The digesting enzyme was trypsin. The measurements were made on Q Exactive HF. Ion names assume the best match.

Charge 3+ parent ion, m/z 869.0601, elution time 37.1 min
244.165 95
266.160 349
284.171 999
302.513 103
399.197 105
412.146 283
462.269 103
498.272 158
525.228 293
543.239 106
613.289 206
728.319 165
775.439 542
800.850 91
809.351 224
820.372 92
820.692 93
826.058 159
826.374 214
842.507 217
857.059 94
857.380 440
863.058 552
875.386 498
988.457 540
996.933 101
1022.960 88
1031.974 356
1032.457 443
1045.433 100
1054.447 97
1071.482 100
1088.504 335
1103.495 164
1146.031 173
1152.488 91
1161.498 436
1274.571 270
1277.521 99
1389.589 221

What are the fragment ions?
* 284.171 = y_2
* 399.197 = y_3
* 613.289 = y_5
* 728.319 = y_6
* 875.386 = y_7
* 1103.495 = y_9
* 1274.571 = y_11
* 1389.589 = y_12
* 1031.974 = y_18^2
* 543.239 = b_5
* 809.351 = b_15^2
* 996.933 = b_18^2
* 1054.447 = b_19^2
* 1161.498 = b_21^2
* 266.160 = y_2-18
* 857.380 = y_7-18
* 1022.960 = y_18-18^2
* 412.146 = b_4-18
* 525.228 = b_5-18
* 1152.488 = b_21-18^2
* 863.058 = parent-18^3

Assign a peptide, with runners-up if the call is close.
EGENLSSKQDKDGNDLFDDVDHK
Estimated confidence: 0.99